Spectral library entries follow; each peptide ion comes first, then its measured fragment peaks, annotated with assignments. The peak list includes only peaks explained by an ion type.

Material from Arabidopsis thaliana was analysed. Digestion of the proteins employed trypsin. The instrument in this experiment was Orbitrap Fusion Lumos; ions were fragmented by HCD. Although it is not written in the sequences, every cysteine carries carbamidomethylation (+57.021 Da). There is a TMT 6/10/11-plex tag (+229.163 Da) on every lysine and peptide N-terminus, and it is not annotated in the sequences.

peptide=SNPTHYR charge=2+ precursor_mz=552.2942
110.071	81	H immonium
136.076	23	Y immonium
158.093	16	y1-NH3
175.119	100	y1
230.170	74	whole tag
317.203	36	b1
321.156	24	y2-NH3
338.183	22	y2
374.701	34	b5-H2O^2
383.707	33	b5^2
403.250	19	a2
431.246	74	b2
458.215	26	y3-NH3
465.239	11	b6^2
543.288	31	p-H2O^2
543.782	78	p-NH3^2
601.351	25	a4
611.336	29	b4-H2O
629.346	94	b4
656.316	14	y5-NH3
673.341	60	y5
738.410	32	a5
766.404	61	b5
770.359	12	y6-NH3
787.385	24	y6
Match confidence: 0.99

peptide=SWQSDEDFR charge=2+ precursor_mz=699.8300
120.081	9	F immonium
175.119	14	y1
230.170	42	whole tag
305.162	6	y2-NH3
317.203	12	b1
322.188	100	y2
475.288	5	a2
503.283	7	b2
566.258	12	y4
631.340	10	b3
833.400	19	b5
962.445	6	b6
1077.469	62	b7
1082.458	5	y8
Match confidence: 0.99

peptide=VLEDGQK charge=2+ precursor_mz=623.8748
230.170	100	whole tag
301.244	29	a1
329.239	51	b1
376.276	32	y1
442.324	20	b2
504.334	6	y2
543.372	5	a3
561.357	71	y3
571.366	17	b3
614.871	10	p-H2O^2
615.366	10	p-NH3^2
676.384	21	y4
686.394	52	b4
743.411	5	b5
805.426	22	y5
843.481	7	a6
871.473	10	b6
918.510	48	y6
Match confidence: 0.99

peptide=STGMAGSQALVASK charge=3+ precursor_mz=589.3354
198.087	11	int(SQ-H2O)
216.098	7	int(SQ)
230.170	15	whole tag
255.109	5	int(GSQ-H2O)
273.120	6	int(GSQ)
344.157	4	int(AGSQ)
376.276	31	y1
463.308	62	y2
475.272	6	b3
516.335	5	y3-H2O
534.346	100	y3
606.312	40	b4
633.414	66	y4
677.349	34	b5
734.371	36	b6
746.498	19	y5
793.410	3	a7
803.393	11	b7-H2O
817.535	8	y6
821.403	16	b7
921.468	4	a8
931.451	4	b8-H2O
949.462	17	b8
992.503	4	a9
1020.498	41	b9
1133.582	8	b10
Match confidence: 0.99

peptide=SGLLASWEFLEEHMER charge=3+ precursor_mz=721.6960
120.081	48	F immonium
159.092	100	W immonium
230.170	60	whole tag
487.308	33	b3
600.393	39	b4
701.304	24	y5
740.453	21	b6-H2O
758.464	65	b6
830.349	45	y6
943.433	35	y7
1073.589	31	b8
1090.501	36	y8
1201.541	20	y9-H2O
1219.546	23	y9
Match confidence: 0.99

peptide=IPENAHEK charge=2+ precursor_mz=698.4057
230.170	98	whole tag
315.260	51	a1
341.146	6	int(PEN)
343.255	53	b1
376.276	24	y1
412.184	4	int(PENA)
505.319	22	y2
527.281	23	y7^2
549.242	7	int(PENAH)
642.378	21	y3
678.285	8	int(PENAHE)
683.392	5	b4
689.893	5	p-NH3^2
713.415	7	y4
754.431	7	b5
827.458	12	y5
891.490	4	b6
1020.531	4	b7
1035.544	5	y7-H2O
1053.552	100	y7
Match confidence: 0.99